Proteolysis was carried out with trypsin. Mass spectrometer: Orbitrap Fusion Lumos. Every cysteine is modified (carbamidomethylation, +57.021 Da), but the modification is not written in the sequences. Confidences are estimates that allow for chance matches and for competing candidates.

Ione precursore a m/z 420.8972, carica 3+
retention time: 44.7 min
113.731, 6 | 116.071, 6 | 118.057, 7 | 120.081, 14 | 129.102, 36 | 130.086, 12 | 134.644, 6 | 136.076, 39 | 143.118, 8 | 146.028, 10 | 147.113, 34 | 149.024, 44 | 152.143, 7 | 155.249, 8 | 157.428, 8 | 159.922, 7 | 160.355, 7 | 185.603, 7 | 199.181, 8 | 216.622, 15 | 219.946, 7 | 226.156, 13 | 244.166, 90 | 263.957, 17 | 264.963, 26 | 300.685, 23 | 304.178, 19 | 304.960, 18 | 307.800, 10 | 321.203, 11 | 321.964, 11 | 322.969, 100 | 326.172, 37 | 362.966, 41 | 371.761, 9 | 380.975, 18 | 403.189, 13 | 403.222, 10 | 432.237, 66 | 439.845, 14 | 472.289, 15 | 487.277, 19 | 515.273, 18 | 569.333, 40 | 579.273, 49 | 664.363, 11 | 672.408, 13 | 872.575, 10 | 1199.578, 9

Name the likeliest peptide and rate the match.
RFQM(+15.99)IPLDPK 0.99

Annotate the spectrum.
[(120.081, "imm(F)"), (129.102, "y1-H2O"), (130.086, "y1-NH3"), (147.113, "y1"), (216.622, "b3²⁺"), (226.156, "y2-H2O"), (244.166, "y2"), (304.178, "b2"), (326.172, "int PLD"), (432.237, "b3"), (515.273, "b4-CH4SO"), (569.333, "y5"), (579.273, "b4")]

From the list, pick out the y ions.
y1, y2 and y5.